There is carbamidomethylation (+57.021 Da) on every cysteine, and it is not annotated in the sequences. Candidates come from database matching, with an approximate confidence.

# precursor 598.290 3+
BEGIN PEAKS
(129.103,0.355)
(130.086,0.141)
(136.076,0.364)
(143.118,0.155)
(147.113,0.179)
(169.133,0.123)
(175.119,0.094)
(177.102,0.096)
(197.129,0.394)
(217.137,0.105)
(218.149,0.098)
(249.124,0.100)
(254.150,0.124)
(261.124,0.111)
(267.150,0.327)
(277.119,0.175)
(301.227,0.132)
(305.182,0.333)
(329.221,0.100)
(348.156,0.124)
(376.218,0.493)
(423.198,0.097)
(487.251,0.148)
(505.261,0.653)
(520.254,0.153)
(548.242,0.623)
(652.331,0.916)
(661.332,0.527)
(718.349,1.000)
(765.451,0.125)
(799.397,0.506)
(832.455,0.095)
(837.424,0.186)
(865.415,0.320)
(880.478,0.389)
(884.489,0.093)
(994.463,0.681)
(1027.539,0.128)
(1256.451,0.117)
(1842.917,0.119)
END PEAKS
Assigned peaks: 147.11 y1 | 218.15 y2 | 305.18 y3 | 376.22 y4 | 505.26 y5 | 652.33 y6 | 799.40 y7 | 548.24 b5 | 661.33 b6 | 718.35 b7 | 865.42 b8 | 994.46 b9 | 129.10 y1-H2O | 130.09 y1-NH3 | 487.25 y5-H2O | 197.13 a2 | 520.25 a5 | 837.42 a8 | 249.12 internal FE-CO | 277.12 internal FE | 348.16 internal FEA | 423.20 internal DHLG
Likeliest peptide: [Gln->pyro-Glu]-QLADHLGFEFFEASAK
ID confidence: almost certain, 99%
Modified residues: cyclisation to pyroglutamate on the N-terminus | Theoretical neutral mass: 1791.8468 Da | Cleavages seen: 11 of 15 | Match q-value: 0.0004 | Protein: Ras-related protein Rab-3A (Rab3a, P63011) | Protein's organism: Mus musculus | Neutral mass: 1791.848 Da | Order not shown by the fragments: Q1-H5

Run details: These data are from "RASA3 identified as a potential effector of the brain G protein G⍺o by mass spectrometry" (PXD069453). Sample: Mus musculus. Experimental condition: material: whole brain lysate immunoprecipitate; treatment: anti-Gαo IP, GDP; dose: 100 µM nucleotide; extract: gel plug in-gel tryptic digest. Digestion enzyme: trypsin. Which instrument and fragmentation? Q Exactive Plus and HCD.